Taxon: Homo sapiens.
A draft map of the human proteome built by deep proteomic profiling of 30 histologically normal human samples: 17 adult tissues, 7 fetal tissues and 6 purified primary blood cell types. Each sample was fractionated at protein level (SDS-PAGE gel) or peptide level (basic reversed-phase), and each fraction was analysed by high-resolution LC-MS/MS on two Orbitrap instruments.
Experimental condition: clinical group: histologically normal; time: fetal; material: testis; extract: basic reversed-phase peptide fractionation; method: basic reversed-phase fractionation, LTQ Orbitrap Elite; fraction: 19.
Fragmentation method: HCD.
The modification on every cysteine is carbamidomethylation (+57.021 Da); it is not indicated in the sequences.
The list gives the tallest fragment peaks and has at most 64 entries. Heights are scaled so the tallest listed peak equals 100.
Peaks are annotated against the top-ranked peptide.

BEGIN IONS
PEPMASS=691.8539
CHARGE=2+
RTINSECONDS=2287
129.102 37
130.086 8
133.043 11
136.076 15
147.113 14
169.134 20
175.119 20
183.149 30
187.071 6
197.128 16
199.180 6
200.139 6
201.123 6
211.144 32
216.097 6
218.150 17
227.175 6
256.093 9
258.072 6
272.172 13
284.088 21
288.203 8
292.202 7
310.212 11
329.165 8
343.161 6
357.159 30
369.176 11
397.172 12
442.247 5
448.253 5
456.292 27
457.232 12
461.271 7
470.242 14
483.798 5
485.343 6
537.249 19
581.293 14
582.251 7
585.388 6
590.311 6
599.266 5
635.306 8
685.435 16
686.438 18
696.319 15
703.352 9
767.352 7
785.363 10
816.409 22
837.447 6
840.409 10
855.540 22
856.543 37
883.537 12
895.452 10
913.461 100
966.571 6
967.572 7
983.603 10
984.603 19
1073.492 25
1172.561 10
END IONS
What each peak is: 147.11: y1, 218.15: y2, 461.27: y4, 590.31: y5, 816.41: y7, 913.46: y8, 457.23: y8^2, 1073.49: y9, 537.25: y9^2, 1172.56: y10, 635.31: y11^2, 211.14: b2, 310.21: b3, 470.24: b4, 129.10: y1-H2O, 130.09: y1-NH3, 200.14: y2-H2O, 201.12: y2-NH3, 895.45: y8-H2O, 292.20: b3-H2O, 183.15: a2, 442.25: a4, 357.16: int. PVC, 581.29: int. PPEEK, 599.27: int. PEEKD, 696.32: int. PPEEKD, 133.04: immonium C(cam)
Sequence: LPVCPPEEKDAK
ID confidence: 0.99
Mods: only the fixed ones | Chemical formula: C60H99N15O20S | Calculated mass: 1381.6912 Da | Matched intensity: 53% | Backbone bonds with an ion: 9 of 11 | From protein: Glutathione S-transferase A1 (GSTA1, P08263) | Organism: Homo sapiens | Precursor neutral mass: 1381.693 Da | Order taken from the database: P6-E7, K9-D10